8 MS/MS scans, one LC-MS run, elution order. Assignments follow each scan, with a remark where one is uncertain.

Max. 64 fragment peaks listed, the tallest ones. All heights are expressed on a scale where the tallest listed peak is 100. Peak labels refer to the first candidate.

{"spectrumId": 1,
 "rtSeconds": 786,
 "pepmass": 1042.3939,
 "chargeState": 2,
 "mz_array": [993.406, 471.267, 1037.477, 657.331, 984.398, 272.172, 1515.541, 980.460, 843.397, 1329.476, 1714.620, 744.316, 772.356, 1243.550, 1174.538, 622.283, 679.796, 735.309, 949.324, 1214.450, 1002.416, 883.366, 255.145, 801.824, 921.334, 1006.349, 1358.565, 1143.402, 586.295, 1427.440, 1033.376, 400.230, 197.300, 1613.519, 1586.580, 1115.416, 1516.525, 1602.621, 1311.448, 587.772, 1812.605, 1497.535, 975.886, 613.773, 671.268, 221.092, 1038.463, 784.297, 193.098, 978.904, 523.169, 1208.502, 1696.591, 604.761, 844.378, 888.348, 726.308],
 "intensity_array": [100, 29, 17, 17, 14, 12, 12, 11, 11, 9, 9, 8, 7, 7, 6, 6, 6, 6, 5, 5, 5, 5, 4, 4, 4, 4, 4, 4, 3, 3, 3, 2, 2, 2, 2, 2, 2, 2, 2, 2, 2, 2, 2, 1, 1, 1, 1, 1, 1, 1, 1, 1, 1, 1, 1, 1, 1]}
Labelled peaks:
272.172 y2 +PR
400.230 y3 +Q
471.267 y4 +A
586.295 y5 +D
657.331 y6 +A
772.356 y7 +D
843.397 y8 +A
980.460 y9 +H
1037.477 y10 +G
1174.538 y11 +H
587.772 y11++
671.268 y12++ +S[+79.9663]
221.092 b2 +GY
1427.440 b12
1613.519 b14 +AD
1812.605 b16 +AQ
255.145 y2-NH3
1243.550 y12-H3PO4
622.283 y12-H3PO4++
679.796 y13-H3PO4++
744.316 y14-H3PO4++
784.297 y14-H2O++
801.824 y15-H3PO4++
883.366 y16-H3PO4++
949.324 b8-H3PO4
1006.349 b9-H3PO4
1143.402 b10-H3PO4
1214.450 b11-H3PO4
1329.476 b12-H3PO4
1515.541 b14-H3PO4
1586.580 b15-H3PO4
1714.620 b16-H3PO4
193.098 a2
993.406 precursor-H3PO4++
1033.376 precursor-H2O++
523.169 internal YDED
Best match: GYYDEDS[+79.9663]HGHADADAQPR (0.99)
Explained intensity: 85%
Protein's organism: Sordaria macrospora

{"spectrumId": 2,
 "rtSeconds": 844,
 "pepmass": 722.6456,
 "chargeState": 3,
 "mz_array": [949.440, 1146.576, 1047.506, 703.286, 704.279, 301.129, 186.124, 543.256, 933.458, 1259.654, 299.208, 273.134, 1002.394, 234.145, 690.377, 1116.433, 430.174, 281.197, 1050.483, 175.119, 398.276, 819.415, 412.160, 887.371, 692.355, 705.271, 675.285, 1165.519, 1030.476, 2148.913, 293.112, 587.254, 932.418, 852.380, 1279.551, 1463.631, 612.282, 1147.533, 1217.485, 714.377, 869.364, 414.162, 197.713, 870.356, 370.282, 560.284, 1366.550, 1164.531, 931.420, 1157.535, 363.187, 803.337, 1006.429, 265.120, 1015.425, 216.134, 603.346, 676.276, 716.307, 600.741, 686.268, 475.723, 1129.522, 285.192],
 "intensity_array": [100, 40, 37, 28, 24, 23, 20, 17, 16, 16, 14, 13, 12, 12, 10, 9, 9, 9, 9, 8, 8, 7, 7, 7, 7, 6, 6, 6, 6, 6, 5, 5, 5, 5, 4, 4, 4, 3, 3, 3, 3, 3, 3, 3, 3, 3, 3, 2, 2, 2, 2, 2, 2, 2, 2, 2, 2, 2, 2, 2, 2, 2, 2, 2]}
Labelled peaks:
234.145 y2 +SK
363.187 y3 +E
692.355 y6 +SNK
852.380 y7 +C[+57.0215]
949.440 y8 +P
1050.483 y9 +T
1164.531 y10 +N
1279.551 y11 +N[+0.9840]
1463.631 y13 +PS
301.129 b2 +HY
430.174 b3 +E
543.256 b4 +L
703.286 b5 +C[+57.0215]
887.371 b7 +PS
1002.394 b8 +N[+0.9840]
1116.433 b9 +N
1217.485 b10 +T
216.134 y2-H2O
931.420 y8-H2O
932.418 y8-NH3
675.285 y12-NH3++
803.337 y14-H2O++
1006.429 y17-NH3++
412.160 b3-H2O
869.364 b7-H2O
600.741 b10-NH3++
273.134 a2
265.120 internal YE-CO
293.112 internal YE
414.162 internal PSN[+0.9840]N
716.307 internal PC[+57.0215]SNKE
Best match: HYELC[+57.0215]PSN[+0.9840]NTPC[+57.0215]SNKESK (0.90) or HYELC[+57.0215]PSNN[+0.9840]TPC[+57.0215]SNKESK (0.05)
Explained intensity: 53%
Protein's organism: Sordaria macrospora

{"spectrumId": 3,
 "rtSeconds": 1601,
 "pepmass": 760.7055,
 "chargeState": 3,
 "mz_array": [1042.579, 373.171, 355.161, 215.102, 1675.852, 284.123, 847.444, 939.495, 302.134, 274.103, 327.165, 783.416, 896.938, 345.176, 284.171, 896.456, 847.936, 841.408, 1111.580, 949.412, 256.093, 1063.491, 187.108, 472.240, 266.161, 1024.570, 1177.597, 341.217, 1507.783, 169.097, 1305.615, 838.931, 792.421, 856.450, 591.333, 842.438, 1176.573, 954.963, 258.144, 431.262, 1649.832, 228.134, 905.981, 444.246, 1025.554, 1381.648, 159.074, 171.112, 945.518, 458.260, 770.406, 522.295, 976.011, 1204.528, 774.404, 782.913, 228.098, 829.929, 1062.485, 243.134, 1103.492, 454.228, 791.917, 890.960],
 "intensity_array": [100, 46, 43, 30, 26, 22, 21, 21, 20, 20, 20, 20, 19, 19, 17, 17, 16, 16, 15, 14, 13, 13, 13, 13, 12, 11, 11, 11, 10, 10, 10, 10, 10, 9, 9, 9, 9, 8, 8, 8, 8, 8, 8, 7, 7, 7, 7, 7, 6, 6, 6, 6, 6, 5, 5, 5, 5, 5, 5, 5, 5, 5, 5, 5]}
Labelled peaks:
284.171 y2 +HK
591.333 y5 +GHI
945.518 y8 +PKE
1042.579 y9 +P
1381.648 y12 +ATS[+79.9663]
215.102 b2 +VD
302.134 b3 +S
373.171 b4 +A
472.240 b5 +V
770.406 b8 +QGL
266.161 y2-H2O
1024.570 y9-H2O
1025.554 y9-NH3
791.917 y15-H3PO4++
284.123 b3-H2O
355.161 b4-H2O
454.228 b5-H2O
187.108 a2
345.176 a4
444.246 a5
171.112 internal AV
228.134 internal VQ
243.134 internal LE
256.093 internal DSA-H2O
258.144 internal KE
274.103 internal DSA
Best match: VDSAVQGLEATS[+79.9663]PPKEGHIHK (0.98)
Explained intensity: 53%
Protein's organism: Sordaria macrospora

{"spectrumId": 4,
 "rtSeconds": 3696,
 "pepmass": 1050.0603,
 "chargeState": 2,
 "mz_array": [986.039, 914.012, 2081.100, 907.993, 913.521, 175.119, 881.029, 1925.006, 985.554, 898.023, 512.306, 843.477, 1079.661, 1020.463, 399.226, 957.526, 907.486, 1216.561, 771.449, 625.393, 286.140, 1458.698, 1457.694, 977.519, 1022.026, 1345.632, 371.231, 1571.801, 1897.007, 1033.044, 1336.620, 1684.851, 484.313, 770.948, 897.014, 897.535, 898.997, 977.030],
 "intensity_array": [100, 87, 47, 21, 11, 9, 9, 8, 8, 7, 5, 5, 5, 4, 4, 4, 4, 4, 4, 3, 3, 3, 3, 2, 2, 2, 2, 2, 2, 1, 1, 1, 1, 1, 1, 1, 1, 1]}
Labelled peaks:
175.119 y1 +R
1020.463 y6
907.486 y13++
286.140 b3 +LGD
399.226 b4 +I
512.306 b5 +L
625.393 b6 +I
1079.661 b10
1925.006 b15
1216.561 y8-NH3
1457.694 y10-NH3
371.231 a4
484.313 a5
1897.007 a15
1458.698 y10-NH3 iso1
Best match: LGDILILQGRPC[+305.0682]QVIR (0.35)

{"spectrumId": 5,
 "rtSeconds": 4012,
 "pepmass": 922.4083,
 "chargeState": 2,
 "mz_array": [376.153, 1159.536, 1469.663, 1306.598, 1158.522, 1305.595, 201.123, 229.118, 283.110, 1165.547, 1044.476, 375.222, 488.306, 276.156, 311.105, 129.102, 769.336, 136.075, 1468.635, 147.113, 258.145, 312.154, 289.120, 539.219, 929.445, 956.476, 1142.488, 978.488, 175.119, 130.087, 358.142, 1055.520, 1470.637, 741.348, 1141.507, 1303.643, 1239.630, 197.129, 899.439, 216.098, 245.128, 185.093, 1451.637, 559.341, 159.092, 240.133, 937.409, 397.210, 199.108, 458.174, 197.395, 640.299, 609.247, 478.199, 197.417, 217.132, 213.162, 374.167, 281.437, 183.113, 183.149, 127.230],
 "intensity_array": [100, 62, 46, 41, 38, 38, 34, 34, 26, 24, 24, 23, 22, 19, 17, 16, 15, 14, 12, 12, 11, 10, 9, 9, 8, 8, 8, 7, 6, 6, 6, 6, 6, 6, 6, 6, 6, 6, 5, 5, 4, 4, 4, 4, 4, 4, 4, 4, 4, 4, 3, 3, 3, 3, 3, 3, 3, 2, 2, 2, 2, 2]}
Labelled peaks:
147.113 y1 +K
276.156 y2 +E
375.222 y3 +V
488.306 y4 +L
559.341 y5 +A
929.445 y9
1044.476 y10 +D
1158.522 y11 +N
1305.595 y12 +F
1468.635 y13 +Y
229.118 b2 +DI
376.153 b3 +M[+15.9949]
539.219 b4 +Y
129.102 y1-H2O
130.087 y1-NH3
258.145 y2-H2O
1141.507 y11-NH3
1451.637 y13-NH3
312.154 b3-CH4SO
358.142 b3-H2O
201.123 a2
283.110 internal M[+15.9949]Y-CO
311.105 internal M[+15.9949]Y
458.174 internal M[+15.9949]YF
136.075 Y immonium
1306.598 y12 iso1
Best match: DIM[+15.9949]YFNDD[-18.0106]DGTALVEK (0.40) or DIM[+15.9949]YFNDDD[-18.0106]GTALVEK (0.40) or DIM[+15.9949]YFNDDDGT[-18.0106]ALVEK (0.05)
Protein's organism: Sordaria macrospora

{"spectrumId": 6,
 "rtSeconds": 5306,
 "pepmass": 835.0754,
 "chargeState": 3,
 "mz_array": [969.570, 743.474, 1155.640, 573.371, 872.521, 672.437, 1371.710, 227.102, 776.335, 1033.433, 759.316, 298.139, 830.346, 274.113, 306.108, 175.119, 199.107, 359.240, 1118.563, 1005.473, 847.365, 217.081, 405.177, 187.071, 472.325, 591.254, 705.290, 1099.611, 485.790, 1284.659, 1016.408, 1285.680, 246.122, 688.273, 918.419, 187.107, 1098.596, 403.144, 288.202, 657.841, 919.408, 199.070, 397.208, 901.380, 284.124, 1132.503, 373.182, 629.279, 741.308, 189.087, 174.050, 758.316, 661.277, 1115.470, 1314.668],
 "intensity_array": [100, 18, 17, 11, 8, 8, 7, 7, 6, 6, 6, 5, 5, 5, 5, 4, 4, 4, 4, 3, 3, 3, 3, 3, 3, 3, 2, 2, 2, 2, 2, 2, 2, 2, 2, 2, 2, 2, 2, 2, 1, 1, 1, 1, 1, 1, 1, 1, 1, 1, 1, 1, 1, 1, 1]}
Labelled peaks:
175.119 y1 +R
288.202 y2 +I
359.240 y3 +A
472.325 y4 +L
573.371 y5 +T
672.437 y6 +V
743.474 y7 +A
872.521 y8 +E
969.570 y9 +P
1155.640 y11 +GE
1284.659 y12 +E
1371.710 y13 +S
306.108 b2 +SW[+31.9898]
405.177 b3 +V
591.254 b4 +W
705.290 b5 +N
776.335 b6 +A
847.365 b7 +A
918.419 b8 +A
1033.433 b9 +D
1132.503 b10 +V
688.273 b5-NH3
758.316 b6-H2O
759.316 b6-NH3
830.346 b7-NH3
901.380 b8-NH3
1016.408 b9-NH3
1115.470 b10-NH3
187.071 internal AD
187.107 internal VS
189.087 internal SE-CO
199.070 internal SE-H2O
199.107 internal EP-CO
217.081 internal SE
227.102 internal EP
284.124 internal GEP
298.139 internal PEA
397.208 internal PEAV
403.144 internal SEGE
Best match: SW[+31.9898]VWNAAADVSEGEPEAVTLAIR (0.80) or SWVW[+31.9898]NAAADVSEGEPEAVTLAIR (0.05)
Protein's organism: Sordaria macrospora

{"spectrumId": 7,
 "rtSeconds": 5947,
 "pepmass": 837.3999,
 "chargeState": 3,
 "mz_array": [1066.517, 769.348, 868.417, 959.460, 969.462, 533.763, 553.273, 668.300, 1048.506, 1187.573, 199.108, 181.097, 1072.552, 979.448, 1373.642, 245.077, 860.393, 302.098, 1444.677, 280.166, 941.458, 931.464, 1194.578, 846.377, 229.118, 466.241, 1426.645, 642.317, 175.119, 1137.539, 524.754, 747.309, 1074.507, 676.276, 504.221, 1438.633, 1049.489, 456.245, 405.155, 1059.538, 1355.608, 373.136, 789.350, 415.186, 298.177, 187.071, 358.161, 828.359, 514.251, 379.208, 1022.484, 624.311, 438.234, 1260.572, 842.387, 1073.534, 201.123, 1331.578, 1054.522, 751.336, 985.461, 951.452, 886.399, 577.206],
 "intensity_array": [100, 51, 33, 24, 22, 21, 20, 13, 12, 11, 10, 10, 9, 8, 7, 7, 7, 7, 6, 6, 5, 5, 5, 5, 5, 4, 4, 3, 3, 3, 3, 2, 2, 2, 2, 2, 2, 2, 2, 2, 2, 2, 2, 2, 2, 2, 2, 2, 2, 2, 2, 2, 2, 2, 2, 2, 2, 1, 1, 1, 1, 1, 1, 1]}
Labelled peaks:
175.119 y1 +R
379.208 y3 +GF
466.241 y4 +S
553.273 y5 +S
668.300 y6 +D
769.348 y7 +T
868.417 y8 +V
969.462 y9 +T
1066.517 y10 +P
533.763 y10++
1194.578 y12 +GA
1438.633 y14 +DE
456.245 b5
860.393 b7 +WW[+31.9898]
959.460 b8 +V
1072.552 b9 +L
1187.573 b10 +D
1373.642 b12 +EG
1444.677 b13 +A
751.336 y7-H2O
951.452 y9-H2O
1048.506 y10-H2O
1049.489 y10-NH3
524.754 y10-H2O++
438.234 b5-H2O
624.311 b6-H2O
842.387 b7-H2O
941.458 b8-H2O
931.464 a8
181.097 internal PT-H2O
187.071 internal EG
199.108 internal PT
201.123 internal TV
229.118 internal LD
245.077 internal DE
280.166 internal PTV-H2O
298.177 internal PTV
302.098 internal DEG
358.161 internal LDE
373.136 internal DEGA
405.155 internal WW[+31.9898]
415.186 internal LDEG
504.221 internal WW[+31.9898]V
514.251 internal PTVTD
577.206 internal GDWW[+31.9898]
Best match: IGLGDWW[+31.9898]VLDEGAPTVTDSSGFR (0.90)
Explained intensity: 90%
Protein's organism: Sordaria macrospora

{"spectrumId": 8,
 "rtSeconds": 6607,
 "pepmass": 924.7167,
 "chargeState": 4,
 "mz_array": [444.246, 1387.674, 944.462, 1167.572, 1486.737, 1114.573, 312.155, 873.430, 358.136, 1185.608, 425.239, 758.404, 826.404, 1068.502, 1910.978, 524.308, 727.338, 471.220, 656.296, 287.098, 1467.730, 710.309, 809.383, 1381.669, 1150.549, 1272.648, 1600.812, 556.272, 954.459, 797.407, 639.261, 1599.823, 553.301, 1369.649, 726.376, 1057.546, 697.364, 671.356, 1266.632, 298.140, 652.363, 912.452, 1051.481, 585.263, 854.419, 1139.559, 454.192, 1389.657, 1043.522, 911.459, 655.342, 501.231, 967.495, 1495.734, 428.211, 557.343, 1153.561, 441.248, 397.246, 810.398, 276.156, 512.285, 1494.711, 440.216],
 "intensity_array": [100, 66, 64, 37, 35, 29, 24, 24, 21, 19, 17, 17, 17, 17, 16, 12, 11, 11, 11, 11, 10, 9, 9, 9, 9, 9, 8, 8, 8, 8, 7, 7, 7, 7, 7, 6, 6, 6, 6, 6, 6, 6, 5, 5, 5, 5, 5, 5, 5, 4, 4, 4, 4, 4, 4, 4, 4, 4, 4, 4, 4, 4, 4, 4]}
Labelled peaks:
276.156 y2 +EK
444.246 y4 +PA
758.404 y7 +SNI
873.430 y8 +D
944.462 y9 +A
1057.546 y10 +I
1114.573 y11 +G
1185.608 y12 +A
1272.648 y13 +S
1387.674 y14 +N[+0.9840]
1486.737 y15 +V
1599.823 y16 +L
1910.978 y19 +PDV
287.098 b3 +DGN
358.136 b4 +A
471.220 b5 +I
585.263 b6 +N
656.296 b7 +A
727.338 b8 +A
826.404 b9 +V
954.459 b10 +Q
1068.502 b11 +N
1167.572 b12 +V
1266.632 b13 +V
1381.669 b14 +D
428.211 y8-H2O++
1369.649 y14-H2O
454.192 b5-NH3
710.309 b8-NH3
809.383 b9-NH3
1051.481 b11-NH3
1150.549 b12-NH3
298.140 internal PAE
312.155 internal PDV
425.239 internal PDVL
441.248 internal VQNV
524.308 internal PDVLV
Best match: DGNAINAAVQNVVDLYGAPDVLVN[+0.9840]SAGIADSNIPAEK (0.99)
Explained intensity: 82%
Protein's organism: Sordaria macrospora

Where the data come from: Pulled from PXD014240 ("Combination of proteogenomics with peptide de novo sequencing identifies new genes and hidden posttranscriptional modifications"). The sample was prepared from Sordaria macrospora. Sample conditions: strain: R19027 (wild type); genotype: wild type; genome: PRJNA391581; material: mycelium; time: 7 days; medium: BMM liquid medium; method: trypsin digestion, pH 8. Protein digestion was performed with trypsin.